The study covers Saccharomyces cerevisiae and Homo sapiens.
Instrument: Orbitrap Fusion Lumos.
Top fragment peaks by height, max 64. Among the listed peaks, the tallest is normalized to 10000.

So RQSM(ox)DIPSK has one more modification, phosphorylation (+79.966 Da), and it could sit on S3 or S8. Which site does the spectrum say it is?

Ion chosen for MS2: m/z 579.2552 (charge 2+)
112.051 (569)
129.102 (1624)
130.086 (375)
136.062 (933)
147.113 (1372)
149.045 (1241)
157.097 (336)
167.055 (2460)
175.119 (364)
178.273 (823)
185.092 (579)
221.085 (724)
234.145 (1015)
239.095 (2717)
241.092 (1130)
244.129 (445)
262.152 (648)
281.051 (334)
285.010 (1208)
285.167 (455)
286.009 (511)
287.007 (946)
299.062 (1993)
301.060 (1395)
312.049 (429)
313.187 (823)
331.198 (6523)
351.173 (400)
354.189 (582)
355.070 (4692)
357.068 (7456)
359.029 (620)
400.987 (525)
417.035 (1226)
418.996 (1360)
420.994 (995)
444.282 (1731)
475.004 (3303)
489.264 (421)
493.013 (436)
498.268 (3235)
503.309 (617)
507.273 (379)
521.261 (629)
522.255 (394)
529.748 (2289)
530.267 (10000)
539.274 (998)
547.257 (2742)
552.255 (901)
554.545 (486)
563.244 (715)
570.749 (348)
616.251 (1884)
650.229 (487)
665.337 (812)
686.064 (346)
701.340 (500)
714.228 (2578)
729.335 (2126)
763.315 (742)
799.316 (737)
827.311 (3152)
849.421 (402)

y3+ at 331.198, b5+ at 714.228 and b6+ at 827.311: consistent with S3, not with S8. The site turns out to be S3: RQS(ph)M(ox)DIPSK.

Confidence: near certain
Peak annotations: 147.113 y1+, 234.145 y2+, 331.198 y3+, 444.282 y4+, 285.167 b2+, 714.228 b5+, 827.311 b6+, 129.102 y1-H2O+, 130.086 y1-NH3+, 313.187 y3-H2O+, 354.189 b3-H3PO4+, 616.251 b5-H3PO4+, 650.229 b5-CH4SO+, 729.335 b6-H3PO4+, 763.315 b6-CH4SO+, 799.316 a6+, 530.267 precursor-H3PO4++, 547.257 precursor-CH4SO++